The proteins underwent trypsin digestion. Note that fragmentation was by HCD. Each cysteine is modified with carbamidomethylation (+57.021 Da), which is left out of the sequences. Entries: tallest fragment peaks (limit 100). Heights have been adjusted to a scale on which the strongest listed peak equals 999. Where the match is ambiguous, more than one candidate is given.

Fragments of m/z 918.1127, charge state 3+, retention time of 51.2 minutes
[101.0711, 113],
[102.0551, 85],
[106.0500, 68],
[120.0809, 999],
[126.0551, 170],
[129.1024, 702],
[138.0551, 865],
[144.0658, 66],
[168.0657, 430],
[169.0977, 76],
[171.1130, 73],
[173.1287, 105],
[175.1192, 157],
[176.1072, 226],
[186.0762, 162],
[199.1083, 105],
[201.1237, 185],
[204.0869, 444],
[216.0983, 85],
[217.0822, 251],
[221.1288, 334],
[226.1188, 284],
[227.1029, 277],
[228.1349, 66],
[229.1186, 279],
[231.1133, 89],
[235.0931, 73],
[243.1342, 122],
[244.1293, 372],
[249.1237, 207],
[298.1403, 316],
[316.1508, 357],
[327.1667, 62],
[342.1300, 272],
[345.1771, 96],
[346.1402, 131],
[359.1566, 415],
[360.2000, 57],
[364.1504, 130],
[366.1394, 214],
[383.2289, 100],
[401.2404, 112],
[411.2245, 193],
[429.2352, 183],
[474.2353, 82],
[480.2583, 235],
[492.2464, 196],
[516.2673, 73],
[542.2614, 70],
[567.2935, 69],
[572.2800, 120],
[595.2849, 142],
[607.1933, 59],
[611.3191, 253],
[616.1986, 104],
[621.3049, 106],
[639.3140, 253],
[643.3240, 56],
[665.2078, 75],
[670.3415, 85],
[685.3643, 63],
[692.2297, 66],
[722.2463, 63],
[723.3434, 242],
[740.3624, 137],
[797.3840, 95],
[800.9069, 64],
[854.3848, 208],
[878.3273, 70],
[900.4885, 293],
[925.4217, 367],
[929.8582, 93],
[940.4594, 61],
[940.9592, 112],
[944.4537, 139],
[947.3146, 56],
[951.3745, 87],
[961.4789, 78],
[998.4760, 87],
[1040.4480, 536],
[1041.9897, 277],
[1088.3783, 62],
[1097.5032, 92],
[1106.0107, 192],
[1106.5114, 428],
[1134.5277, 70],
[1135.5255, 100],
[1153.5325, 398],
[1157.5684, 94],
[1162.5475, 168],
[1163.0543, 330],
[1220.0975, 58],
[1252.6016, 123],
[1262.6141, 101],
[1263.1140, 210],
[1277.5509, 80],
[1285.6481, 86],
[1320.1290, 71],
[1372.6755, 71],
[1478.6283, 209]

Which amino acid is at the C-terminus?
It is arginine (R).

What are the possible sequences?
IDSLLESDRQQSQVLDAMQDSFAR
Match confidence: 0.99

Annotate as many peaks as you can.
101.0711 = imm. Q; 102.0551 = imm. E; 120.0809 = imm. F; 175.1192 = y1; 201.1237 = a2; 229.1186 = b2; 316.1508 = b3; 401.2404 = a4; 411.2245 = b4-H2O; 429.2352 = b4; 480.2583 = y4; 595.2849 = y5; 643.3240 = b11 2+; 723.3434 = y6; 854.3848 = y7; 925.4217 = y8; 940.4594 = y16 2+; 940.9592 = y16 2+ isotope; 1040.4480 = y9; 1097.5032 = y19-NH3 2+; 1106.0107 = y19 2+; 1106.5114 = y19 2+ isotope; 1135.5255 = y10-H2O; 1153.5325 = y10; 1162.5475 = y20 2+; 1163.0543 = y20 2+ isotope; 1252.6016 = y11; 1262.6141 = y22 2+; 1263.1140 = y22 2+ isotope; 1285.6481 = b11; 1320.1290 = y23 2+; 1372.6755 = b12

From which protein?
Clusterin (Clu, Q06890), residues 158 to 181.

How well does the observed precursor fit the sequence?
By calculation the m/z is 918.1117, which means an error of +1.1 ppm.

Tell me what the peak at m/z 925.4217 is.
Peak at m/z 925.4217, assigned y8: the last 8 residues (AMQDSFAR), charge 1+.